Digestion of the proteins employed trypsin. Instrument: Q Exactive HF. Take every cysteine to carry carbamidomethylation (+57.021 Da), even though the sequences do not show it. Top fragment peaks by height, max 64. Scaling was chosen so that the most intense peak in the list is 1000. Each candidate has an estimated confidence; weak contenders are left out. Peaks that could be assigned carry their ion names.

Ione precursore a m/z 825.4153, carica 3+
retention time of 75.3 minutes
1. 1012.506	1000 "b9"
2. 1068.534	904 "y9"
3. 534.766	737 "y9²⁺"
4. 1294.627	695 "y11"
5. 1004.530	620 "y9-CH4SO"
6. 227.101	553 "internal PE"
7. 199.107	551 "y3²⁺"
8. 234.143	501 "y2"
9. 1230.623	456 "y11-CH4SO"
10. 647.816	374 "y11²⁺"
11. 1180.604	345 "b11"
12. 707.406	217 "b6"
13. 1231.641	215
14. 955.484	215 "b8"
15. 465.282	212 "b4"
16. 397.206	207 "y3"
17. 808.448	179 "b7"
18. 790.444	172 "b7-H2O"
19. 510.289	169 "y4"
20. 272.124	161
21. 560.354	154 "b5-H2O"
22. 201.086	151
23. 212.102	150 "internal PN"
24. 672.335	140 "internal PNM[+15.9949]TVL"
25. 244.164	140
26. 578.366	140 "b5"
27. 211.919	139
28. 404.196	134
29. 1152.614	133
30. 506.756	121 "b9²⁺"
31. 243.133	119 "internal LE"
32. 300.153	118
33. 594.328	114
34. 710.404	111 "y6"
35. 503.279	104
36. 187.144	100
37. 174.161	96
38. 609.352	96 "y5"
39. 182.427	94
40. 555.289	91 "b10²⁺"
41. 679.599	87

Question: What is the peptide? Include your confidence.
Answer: ILHTLETM[+15.9949]GPAPEPNM[+15.9949]TVLYSK 99%

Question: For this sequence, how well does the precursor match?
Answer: From the calculated m/z, 825.4150, an error of +0.3 ppm follows.